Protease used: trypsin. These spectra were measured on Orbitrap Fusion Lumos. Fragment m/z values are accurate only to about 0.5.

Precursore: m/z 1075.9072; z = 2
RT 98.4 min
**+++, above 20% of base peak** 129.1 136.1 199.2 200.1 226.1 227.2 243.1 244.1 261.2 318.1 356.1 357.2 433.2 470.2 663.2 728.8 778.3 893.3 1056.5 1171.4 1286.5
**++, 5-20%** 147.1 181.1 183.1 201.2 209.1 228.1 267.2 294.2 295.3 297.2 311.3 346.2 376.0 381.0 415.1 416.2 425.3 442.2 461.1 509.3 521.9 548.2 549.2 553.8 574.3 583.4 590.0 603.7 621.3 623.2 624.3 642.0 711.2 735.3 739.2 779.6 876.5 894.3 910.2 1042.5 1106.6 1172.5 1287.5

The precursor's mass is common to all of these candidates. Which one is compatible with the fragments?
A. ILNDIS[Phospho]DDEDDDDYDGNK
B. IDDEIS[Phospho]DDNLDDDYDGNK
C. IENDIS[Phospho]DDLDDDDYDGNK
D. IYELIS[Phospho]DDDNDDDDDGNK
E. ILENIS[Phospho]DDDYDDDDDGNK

E - ILENIS[Phospho]DDDYDDDDDGNK.

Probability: 99%
Marked peaks: 129.1 -> y1-18, 136.1 -> immonium Y, 147.1 -> y1, 199.2 -> a2, 209.1 -> b2-18, 227.2 -> b2, 243.1 -> y2-18, 244.1 -> y2-17, 261.2 -> y2, 318.1 -> y3, 356.1 -> b3, 433.2 -> y4, 442.2 -> a4, 470.2 -> b4, 548.2 -> y5, 583.4 -> b5, 663.2 -> y6, 778.3 -> y7, 893.3 -> y8, 894.3 -> y8 isotope, 1056.5 -> y9, 1171.4 -> y10, 1172.5 -> y10 isotope, 1286.5 -> y11, 1287.5 -> y11 isotope